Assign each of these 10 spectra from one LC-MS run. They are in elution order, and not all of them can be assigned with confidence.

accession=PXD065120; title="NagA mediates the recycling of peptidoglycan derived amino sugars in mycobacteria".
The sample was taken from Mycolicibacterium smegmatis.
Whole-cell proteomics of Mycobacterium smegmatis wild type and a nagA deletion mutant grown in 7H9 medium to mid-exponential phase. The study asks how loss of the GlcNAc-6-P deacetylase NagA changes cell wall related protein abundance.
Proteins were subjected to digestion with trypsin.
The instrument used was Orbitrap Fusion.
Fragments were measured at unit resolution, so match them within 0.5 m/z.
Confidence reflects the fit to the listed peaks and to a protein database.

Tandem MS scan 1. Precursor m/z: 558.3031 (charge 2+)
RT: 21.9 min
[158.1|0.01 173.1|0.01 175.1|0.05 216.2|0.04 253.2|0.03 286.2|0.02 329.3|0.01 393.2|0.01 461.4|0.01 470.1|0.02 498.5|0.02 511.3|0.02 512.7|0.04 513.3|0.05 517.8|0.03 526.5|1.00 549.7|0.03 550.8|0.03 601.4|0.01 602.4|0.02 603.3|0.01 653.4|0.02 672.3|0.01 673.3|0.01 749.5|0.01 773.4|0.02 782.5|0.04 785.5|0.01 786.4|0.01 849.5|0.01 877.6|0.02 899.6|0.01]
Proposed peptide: LREGM(+15.99)PIGAR
Conf.: 0.60
Other contenders: none close
Explained peaks: y1 (175.1); y5 (513.3); b2-NH3 (253.2)

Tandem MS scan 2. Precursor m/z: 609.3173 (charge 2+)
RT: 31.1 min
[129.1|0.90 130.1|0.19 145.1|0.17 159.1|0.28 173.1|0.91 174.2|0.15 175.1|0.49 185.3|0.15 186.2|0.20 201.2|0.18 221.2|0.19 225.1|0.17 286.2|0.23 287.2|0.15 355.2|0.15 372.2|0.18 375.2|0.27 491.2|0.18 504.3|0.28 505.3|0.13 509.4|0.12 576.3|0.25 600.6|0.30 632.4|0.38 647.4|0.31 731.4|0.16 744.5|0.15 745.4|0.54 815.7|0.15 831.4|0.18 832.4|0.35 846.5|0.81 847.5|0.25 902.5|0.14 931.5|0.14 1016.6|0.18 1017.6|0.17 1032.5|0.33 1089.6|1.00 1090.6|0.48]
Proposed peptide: KGWTLQEAER
Conf.: 0.99
Other contenders: none close
Modifications: none
Share of listed intensity explained: 53%
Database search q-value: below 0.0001
Explained peaks: y9 (1089.6); y7 (846.5); y6 (745.4); y1 (175.1); y9 M+1 (1090.6); y5 (632.4); y8 (1032.5); prec-H2O^2+ (600.6); y4 (504.3); imm W (159.1); y3 (375.2); y7 M+1 (847.5); y2-H2O (286.2); b2 (186.2); b3 (372.2); b3-NH3 (355.2); y4 M+1 (505.3)

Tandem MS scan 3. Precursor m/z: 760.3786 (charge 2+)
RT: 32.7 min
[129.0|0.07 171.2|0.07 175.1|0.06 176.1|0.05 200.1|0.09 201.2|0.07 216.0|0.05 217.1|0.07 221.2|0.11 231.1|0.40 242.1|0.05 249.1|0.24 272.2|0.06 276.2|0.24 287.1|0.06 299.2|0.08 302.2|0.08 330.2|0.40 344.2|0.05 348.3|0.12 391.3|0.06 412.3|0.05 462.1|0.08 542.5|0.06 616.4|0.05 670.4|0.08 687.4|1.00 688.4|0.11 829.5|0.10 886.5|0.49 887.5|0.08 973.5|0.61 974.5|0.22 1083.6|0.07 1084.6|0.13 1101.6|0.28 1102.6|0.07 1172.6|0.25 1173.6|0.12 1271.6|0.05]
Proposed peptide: FTVAQSGAAPGAGETR
Conf.: 0.99
Other contenders: none close
Modifications: none
Share of listed intensity explained: 86%
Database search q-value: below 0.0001
Explained peaks: y7 (687.4); y11 (973.5); y10 (886.5); b2-H2O (231.1); b3-H2O (330.2); y12 (1101.6); y13 (1172.6); y2 (276.2); b2 (249.1); y11 M+1 (974.5); y12-NH3 (1084.6); b3 (348.3); y13 M+1 (1173.6); y7 M+1 (688.4); a2 (221.2); y9 (829.5); y10 M+1 (887.5); y7-NH3 (670.4); y4 (462.1); y12 M+1 (1102.6); y12-H2O (1083.6); y1 (175.1); a4 (391.3); y12-H2O^2+ (542.5); b6-H2O (616.4); y14 (1271.6)

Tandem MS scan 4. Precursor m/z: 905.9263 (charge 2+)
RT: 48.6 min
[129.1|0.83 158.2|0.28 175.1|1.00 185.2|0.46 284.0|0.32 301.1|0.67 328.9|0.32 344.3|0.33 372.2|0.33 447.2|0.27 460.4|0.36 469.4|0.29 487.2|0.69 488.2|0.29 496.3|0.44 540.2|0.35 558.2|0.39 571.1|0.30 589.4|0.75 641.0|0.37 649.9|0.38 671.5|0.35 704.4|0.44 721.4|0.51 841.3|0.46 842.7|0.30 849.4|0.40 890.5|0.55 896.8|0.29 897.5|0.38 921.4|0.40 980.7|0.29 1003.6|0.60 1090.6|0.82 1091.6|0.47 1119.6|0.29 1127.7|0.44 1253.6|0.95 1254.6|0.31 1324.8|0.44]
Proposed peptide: KGDADAYSLSVDEVADR
Conf.: 0.99
Other contenders: none close
Modifications: none
Share of listed intensity explained: 63%
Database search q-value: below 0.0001
Explained peaks: y1 (175.1); y11 (1253.6); y10 (1090.6); y5 (589.4); b5 (487.2); b3 (301.1); y9 (1003.6); y8 (890.5); b7 (721.4); y10 M+1 (1091.6); y6 (704.4); y12 (1324.8); b9 (921.4); b6 (558.2); y4 (460.4); b6-H2O (540.2); b4 (372.2); y11 M+1 (1254.6); y5-H2O (571.1); b5-H2O (469.4); prec-H2O^2+ (896.8); b5 M+1 (488.2); a2 (158.2)

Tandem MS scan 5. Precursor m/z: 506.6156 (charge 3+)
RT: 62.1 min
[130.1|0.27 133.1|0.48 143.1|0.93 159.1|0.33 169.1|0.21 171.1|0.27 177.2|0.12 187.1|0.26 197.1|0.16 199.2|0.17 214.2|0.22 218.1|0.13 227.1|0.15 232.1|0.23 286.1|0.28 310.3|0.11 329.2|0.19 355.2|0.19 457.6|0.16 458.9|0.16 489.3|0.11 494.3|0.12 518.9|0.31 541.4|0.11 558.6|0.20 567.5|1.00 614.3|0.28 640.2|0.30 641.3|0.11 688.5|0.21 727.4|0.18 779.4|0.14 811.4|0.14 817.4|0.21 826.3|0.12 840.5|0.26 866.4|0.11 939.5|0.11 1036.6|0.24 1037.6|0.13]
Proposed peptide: GLDVPPVLLSGDHAK
Conf.: 0.99
Other contenders: none close
Modifications: none
Share of listed intensity explained: 49%
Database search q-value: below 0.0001
Explained peaks: y11^2+ (567.5); a2 (143.1); y10^2+ (518.9); y6 (614.3); b3 (286.1); b2 (171.1); y1-NH3 (130.1); y8 (840.5); y10 (1036.6); y3 (355.2); y7 (727.4); y10 M+1 (1037.6); y2 (218.1); y9 (939.5)

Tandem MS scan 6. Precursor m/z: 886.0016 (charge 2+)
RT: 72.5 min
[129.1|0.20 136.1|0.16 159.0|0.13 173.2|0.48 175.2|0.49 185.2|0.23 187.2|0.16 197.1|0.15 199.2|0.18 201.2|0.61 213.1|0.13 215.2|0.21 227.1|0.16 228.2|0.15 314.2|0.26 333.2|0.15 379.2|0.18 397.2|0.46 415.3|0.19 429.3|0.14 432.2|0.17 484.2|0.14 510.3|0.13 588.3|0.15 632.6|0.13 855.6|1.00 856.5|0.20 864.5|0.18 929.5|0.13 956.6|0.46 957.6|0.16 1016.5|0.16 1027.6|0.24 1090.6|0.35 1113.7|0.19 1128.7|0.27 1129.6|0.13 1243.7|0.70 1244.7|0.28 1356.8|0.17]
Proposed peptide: TVLTIDTATPAVSAGVVR
Conf.: 0.99
Other contenders: none close
Modifications: none
Share of listed intensity explained: 63%
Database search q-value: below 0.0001
Explained peaks: y9 (855.6); y13 (1243.7); b2 (201.2); y1 (175.2); a2 (173.2); b4-H2O (397.2); y10 (956.6); y13 M+1 (1244.7); y12 (1128.7); b3 (314.2); y11 (1027.6); y9 M+1 (856.5); b4 (415.3); y14 (1356.8); y10 M+1 (957.6); y6 (588.3); b5-H2O (510.3); y12 M+1 (1129.6)

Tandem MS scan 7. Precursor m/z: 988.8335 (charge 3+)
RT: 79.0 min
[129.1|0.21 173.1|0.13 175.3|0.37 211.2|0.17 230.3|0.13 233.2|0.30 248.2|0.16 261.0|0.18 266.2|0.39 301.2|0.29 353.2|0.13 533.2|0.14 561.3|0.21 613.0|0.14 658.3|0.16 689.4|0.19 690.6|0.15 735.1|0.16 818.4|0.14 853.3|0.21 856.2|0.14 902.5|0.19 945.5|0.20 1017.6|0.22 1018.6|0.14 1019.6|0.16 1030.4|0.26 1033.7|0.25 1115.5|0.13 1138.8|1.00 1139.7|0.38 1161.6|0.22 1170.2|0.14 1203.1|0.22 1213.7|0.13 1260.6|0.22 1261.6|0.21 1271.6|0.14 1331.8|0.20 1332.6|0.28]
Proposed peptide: FIYHKPLLAGDQLHAVMEIMSHEER
Conf.: 0.90
Other contenders: none close
Modifications: none
Share of listed intensity explained: 49%
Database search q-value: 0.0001
Explained peaks: y20^2+ (1138.8); y1 (175.3); a2 (233.2); y8 (1030.4); y18^2+ (1033.7); y10 (1260.6); y9 (1161.6); b4 (561.3); b15^2+ (853.3); y10 M+1 (1261.6); y11 (1331.8); b5 (689.4); b16^2+ or y23^3+ (902.5); b2 (261.0); y12^2+ (735.1); y22^2+ (1271.6)

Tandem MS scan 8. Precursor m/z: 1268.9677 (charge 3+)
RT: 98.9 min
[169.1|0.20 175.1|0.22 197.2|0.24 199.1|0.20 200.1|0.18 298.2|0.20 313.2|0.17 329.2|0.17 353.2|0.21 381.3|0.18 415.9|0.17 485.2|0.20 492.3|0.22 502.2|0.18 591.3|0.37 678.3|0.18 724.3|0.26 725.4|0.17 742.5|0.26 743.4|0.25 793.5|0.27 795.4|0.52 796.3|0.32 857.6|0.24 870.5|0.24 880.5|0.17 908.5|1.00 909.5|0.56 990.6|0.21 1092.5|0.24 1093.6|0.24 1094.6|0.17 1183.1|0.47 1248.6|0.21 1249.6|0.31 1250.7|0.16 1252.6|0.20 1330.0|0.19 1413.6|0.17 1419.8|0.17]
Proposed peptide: TASHGQAAAIPTVTLNDDNTLPVVGIGVGELSDSEAER
Conf.: 0.90
Other contenders: none close
Modifications: none
Share of listed intensity explained: 51%
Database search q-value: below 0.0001
Explained peaks: b10 (908.5); b10 M+1 (909.5); b9 (795.4); y35^3+ (1183.1); y5 (591.3); b9 M+1 (796.3); y7 (793.5); b8 (724.3); y10 (1092.5); y17^2+ (857.6); y1 (175.1); y12 (1248.6); b4^2+ (199.1); b15 (1419.8); a10 (880.5)

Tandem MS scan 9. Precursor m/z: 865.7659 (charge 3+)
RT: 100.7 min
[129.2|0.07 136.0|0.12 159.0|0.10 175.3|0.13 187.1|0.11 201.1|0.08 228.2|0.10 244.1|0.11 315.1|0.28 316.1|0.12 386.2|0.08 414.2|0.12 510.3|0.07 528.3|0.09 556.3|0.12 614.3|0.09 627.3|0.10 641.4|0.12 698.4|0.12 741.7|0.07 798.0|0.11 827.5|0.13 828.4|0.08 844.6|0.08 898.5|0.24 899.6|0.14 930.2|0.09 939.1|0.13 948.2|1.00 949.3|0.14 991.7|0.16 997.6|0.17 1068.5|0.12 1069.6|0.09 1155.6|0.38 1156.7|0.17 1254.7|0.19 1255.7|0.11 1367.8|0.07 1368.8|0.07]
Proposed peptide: ADQVEASPGTGSQLVSAVAEAAHLMR
Conf.: 0.99
Other contenders: none close
Modifications: none
Share of listed intensity explained: 77%
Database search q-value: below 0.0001
Explained peaks: y19^2+ (948.2); y11 (1155.6); b3 (315.1); y8 (898.5); y12 (1254.7); y11 M+1 (1156.7); y9 (997.6); y20^2+ (991.7); y1 (175.3); y19-H2O^2+ (939.1); y7 (827.5); y10 (1068.5); y4 (556.3); b4 (414.2); y6 (698.4); b2 (187.1); y12 M+1 (1255.7); y5 (627.3); a2 (159.0); y15^3+ (528.3); y10 M+1 (1069.6); b6 (614.3); y7 M+1 (828.4); a4 (386.2); y3-H2O^2+ (201.1); y13 (1367.8); y13 M+1 (1368.8)

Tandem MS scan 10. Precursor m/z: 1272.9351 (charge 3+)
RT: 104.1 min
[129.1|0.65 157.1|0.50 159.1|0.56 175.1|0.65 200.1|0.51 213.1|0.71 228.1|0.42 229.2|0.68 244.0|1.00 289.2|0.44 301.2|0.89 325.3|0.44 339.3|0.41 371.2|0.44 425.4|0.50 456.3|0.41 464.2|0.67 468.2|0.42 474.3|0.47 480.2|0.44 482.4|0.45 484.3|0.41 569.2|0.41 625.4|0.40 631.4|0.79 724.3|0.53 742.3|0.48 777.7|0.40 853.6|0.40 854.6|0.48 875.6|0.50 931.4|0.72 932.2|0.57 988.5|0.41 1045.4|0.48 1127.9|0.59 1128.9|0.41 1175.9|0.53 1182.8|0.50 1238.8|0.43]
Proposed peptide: DQGYMFITGPDVIKDVTGEDVTFDELGGADEQAKR
Conf.: 0.60
Other contenders: none close
Explained peaks: b2 (244.0); b3 (301.2); y5 (631.4); y9 (931.4); b4 (464.2); y1 (175.1); y1-H2O (157.1); b6 (742.3); y4-H2O (484.3)